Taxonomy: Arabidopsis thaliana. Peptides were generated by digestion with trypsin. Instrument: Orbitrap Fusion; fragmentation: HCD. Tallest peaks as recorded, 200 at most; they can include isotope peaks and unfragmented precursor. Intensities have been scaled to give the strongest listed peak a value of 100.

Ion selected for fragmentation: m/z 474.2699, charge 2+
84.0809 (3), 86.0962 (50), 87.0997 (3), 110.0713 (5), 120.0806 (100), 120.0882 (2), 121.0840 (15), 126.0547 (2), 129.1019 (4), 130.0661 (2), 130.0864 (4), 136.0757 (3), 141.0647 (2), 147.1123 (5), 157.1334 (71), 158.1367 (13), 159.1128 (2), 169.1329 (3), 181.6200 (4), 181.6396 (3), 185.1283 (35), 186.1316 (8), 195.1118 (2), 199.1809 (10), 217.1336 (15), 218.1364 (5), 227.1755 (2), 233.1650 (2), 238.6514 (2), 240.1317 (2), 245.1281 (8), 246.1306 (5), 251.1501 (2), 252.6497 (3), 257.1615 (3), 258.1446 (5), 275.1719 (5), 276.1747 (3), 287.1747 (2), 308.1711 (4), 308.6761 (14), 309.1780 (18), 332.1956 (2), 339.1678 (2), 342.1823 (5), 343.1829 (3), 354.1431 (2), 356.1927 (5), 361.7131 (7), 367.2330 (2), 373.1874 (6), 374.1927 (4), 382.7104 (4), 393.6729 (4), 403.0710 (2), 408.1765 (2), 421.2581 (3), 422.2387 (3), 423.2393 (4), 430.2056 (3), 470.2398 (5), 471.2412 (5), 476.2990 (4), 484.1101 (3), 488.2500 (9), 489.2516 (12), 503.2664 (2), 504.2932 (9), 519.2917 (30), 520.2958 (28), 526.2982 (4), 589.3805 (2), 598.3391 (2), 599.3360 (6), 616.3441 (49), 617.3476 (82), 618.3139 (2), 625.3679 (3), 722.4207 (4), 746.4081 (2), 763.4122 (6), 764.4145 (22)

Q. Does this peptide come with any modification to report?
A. No.

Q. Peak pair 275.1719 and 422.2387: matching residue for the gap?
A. Subtraction gives 147.0668, which matches the residue mass of phenylalanine (F) (147.0684).

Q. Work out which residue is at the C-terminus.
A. Lysine [K].

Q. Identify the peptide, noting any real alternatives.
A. ALFPPFQK
How sure: very strong

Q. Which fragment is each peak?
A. 84.08 = imm(K-NH3); 86.10 = imm(L/I); 87.10 = imm(L/I) isotope; 120.08 = imm(F); 121.08 = imm(F) isotope; 129.10 = y1-H2O; 130.09 = y1-NH3; 147.11 = y1; 157.13 = a2; 158.14 = a2 isotope; 185.13 = b2; 186.13 = b2 isotope; 195.11 = int. PP; 217.13 = int. FP-CO; 218.14 = int. FP-CO isotope; 245.13 = int. FP; 257.16 = y2-H2O; 258.14 = y2-NH3; 275.17 = y2; 308.68 = y5^2+; 332.20 = b3; 342.18 = int. FPP; 373.19 = int. PFQ; 422.24 = y3; 470.24 = int. PPFQ; 489.25 = int. FPPF; 519.29 = y4; 526.30 = b5; 616.34 = y5; 763.41 = y6

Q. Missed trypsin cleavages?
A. Zero missed sites.

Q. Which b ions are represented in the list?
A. b2, b3 and b5.

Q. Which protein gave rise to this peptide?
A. Protochlorophyllide reductase B, chloroplastic (PORB, P21218), residues 325 to 332.